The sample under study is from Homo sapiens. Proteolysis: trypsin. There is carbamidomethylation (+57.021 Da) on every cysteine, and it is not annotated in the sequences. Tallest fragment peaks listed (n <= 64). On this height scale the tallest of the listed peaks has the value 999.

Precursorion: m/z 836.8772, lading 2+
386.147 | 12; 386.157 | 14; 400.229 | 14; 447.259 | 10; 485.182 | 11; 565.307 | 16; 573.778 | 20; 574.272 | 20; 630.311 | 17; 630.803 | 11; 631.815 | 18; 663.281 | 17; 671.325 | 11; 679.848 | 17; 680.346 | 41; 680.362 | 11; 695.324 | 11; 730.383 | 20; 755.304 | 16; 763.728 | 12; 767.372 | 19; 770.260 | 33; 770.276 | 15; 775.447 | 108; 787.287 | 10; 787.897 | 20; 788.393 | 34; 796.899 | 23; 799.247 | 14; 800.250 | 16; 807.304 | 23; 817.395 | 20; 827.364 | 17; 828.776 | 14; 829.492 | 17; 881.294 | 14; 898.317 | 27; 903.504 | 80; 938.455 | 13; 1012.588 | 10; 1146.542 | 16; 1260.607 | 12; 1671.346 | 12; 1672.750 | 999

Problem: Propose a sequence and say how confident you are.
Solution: Y(ph)AVLY(ph)QPLFDKR
Est. probability: 99%
Also possible: nothing close

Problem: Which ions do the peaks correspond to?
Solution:
| m/z | ion |
|---|---|
| 386.147 | a3 |
| 400.229 | y3-H2O |
| 485.182 | int. LY(ph)Q |
| 565.307 | y4 |
| 573.778 | y8++ |
| 630.311 | y9++ |
| 671.325 | y10-NH3++ |
| 679.848 | y10++ |
| 770.260 | b5 |
| 775.447 | y6 |
| 787.897 | prec-H3PO4++ |
| 788.393 | prec-H3PO4++ 13C |
| 881.294 | b6-NH3 |
| 898.317 | b6 |
| 903.504 | y7 |
| 1146.542 | y8 |
| 1672.750 | prec |